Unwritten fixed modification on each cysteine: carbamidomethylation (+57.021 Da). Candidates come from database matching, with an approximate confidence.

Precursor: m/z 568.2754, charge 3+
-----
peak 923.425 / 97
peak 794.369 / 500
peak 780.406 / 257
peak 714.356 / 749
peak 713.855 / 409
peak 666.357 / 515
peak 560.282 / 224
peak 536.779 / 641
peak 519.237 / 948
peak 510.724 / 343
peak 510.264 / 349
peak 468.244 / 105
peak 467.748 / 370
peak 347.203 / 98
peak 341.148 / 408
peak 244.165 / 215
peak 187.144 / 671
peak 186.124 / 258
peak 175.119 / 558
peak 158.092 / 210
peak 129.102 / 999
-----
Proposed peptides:
1. AGGKHN[Deamidated]DLENVGYTAR [medium, 75%]
Neutral mass: 1701.804 Da
Assignments:
-----
peak 923.425 / 97 = b9
peak 794.369 / 500 = b8
peak 780.406 / 257 = y7
peak 714.356 / 749 = unknown
peak 713.855 / 409 = unknown
peak 666.357 / 515 = y6
peak 560.282 / 224 = y10-H2O++
peak 536.779 / 641 = unknown
peak 519.237 / 948 = b10++
peak 510.724 / 343 = b10-NH3++
peak 510.264 / 349 = y4
peak 468.244 / 105 = unknown
peak 467.748 / 370 = unknown
peak 347.203 / 98 = y3
peak 341.148 / 408 = b7++
peak 244.165 / 215 = unknown
peak 187.144 / 671 = unknown
peak 186.124 / 258 = int GK
peak 175.119 / 558 = y1
peak 158.092 / 210 = a3
peak 129.102 / 999 = unknown
-----

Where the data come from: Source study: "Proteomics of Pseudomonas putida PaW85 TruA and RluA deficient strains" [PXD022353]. The sample analysed here came from Pseudomonas putida KT2440. The proteins underwent trypsin digestion. The peptides were measured on LTQ Orbitrap XL.